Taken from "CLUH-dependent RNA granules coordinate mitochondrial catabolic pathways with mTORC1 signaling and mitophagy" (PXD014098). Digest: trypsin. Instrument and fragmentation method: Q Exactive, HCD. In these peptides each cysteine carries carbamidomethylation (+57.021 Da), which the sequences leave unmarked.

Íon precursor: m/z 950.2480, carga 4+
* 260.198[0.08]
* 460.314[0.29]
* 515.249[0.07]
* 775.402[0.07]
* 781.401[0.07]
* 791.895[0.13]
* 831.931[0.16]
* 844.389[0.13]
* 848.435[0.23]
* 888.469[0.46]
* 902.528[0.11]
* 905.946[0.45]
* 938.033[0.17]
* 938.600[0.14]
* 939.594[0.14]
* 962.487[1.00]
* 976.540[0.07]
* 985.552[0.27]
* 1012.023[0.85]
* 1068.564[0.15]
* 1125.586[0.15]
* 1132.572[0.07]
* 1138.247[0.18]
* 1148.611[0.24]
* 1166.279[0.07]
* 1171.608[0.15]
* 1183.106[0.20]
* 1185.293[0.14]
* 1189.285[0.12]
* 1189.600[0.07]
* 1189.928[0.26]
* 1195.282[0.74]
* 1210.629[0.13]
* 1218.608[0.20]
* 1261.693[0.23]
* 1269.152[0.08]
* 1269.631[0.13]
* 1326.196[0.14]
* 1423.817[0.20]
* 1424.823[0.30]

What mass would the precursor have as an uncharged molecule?
The value is 3796.963 Da, the product of (m/z − 1.00728) and 4.

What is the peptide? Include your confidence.
TIATSQNRIYLTADNLVLN[+0.9840]LQDESFTRGSDSLIK (95%)

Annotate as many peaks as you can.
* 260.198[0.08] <y2>
* 460.314[0.29] <y4>
* 515.249[0.07] <?>
* 775.402[0.07] <?>
* 781.401[0.07] <?>
* 791.895[0.13] <y14^2>
* 831.931[0.16] <b15^2>
* 844.389[0.13] <?>
* 848.435[0.23] <y15^2>
* 888.469[0.46] <b16^2>
* 902.528[0.11] <?>
* 905.946[0.45] <y16^2>
* 938.033[0.17] <?>
* 938.600[0.14] <?>
* 939.594[0.14] <?>
* 962.487[1.00] <y17^2>
* 976.540[0.07] <y9>
* 985.552[0.27] <b9>
* 1012.023[0.85] <y18^2>
* 1068.564[0.15] <y19^2>
* 1125.586[0.15] <y20^2>
* 1132.572[0.07] <?>
* 1138.247[0.18] <?>
* 1148.611[0.24] <b10>
* 1166.279[0.07] <?>
* 1171.608[0.15] <y31^3>
* 1183.106[0.20] <y21^2>
* 1185.293[0.14] <?>
* 1189.285[0.12] <?>
* 1189.600[0.07] <?>
* 1189.928[0.26] <?>
* 1195.282[0.74] <y32^3>
* 1210.629[0.13] <y11>
* 1218.608[0.20] <y22^2>
* 1261.693[0.23] <b11>
* 1269.152[0.08] <y23^2>
* 1269.631[0.13] <?>
* 1326.196[0.14] <?>
* 1423.817[0.20] <?>
* 1424.823[0.30] <?>

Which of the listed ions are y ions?
y2, y4, y9, y11, y14, y15, y16, y17, y18, y19, y20, y21, y22, y23, y31 and y32.